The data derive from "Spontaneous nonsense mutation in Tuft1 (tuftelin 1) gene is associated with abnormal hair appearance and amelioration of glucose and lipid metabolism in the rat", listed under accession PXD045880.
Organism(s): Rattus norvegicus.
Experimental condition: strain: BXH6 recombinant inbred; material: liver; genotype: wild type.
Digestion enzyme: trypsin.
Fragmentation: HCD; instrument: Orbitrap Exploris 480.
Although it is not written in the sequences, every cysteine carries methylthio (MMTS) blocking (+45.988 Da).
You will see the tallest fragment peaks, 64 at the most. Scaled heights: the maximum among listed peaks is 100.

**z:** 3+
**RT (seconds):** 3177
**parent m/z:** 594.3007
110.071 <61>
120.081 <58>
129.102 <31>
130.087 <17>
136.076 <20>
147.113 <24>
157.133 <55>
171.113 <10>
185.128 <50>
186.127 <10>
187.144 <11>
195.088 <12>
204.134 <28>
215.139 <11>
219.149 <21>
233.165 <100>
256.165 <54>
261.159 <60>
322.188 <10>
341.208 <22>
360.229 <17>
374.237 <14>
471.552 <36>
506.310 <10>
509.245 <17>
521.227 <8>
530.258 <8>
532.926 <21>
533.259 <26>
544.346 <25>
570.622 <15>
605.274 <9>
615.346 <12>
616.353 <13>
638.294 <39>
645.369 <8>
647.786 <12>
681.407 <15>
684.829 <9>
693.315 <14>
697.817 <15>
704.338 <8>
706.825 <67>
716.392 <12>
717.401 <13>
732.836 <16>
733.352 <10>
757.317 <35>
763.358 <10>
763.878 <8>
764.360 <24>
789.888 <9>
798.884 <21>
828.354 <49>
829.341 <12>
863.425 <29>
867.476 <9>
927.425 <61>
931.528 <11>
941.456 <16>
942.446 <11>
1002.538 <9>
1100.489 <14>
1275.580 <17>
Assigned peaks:
147.113: y1 +K
204.134: y2 +G
374.237: y4 +GL
544.346: y6 +GI
681.407: y7 +H
341.208: y7^2+
867.476: y9 +GE
1275.580: y13
638.294: y13^2+
706.825: y14^2+ +H
763.358: y15^2+ +L
509.245: y15^3+
798.884: y16^2+ +A
532.926: y16^3+
570.622: y17^3+ +L
185.128: b2 +AL
256.165: b3 +A
506.310: b5 +LH
1100.489: b11
647.786: b13^2+ +HG
704.338: b14^2+ +I
732.836: b15^2+ +G
129.102: y1-H2O
130.087: y1-NH3
697.817: y14-H2O^2+
789.888: y16-H2O^2+
157.133: a2
171.113: internal GI
195.088: internal HG
322.188: internal ALH
110.071: imm. H
533.259: y16^3+ iso1
Best hit: ALALHGTCTGEHGIGLGK
Match confidence: 99%
Error: +2.4 ppm; Explained intensity: 51%; Bond coverage: 13 of 17; Species: Rattus norvegicus; Neutral mass: 1779.880 Da; Stretches of unproven order: G6-T9, G10-E11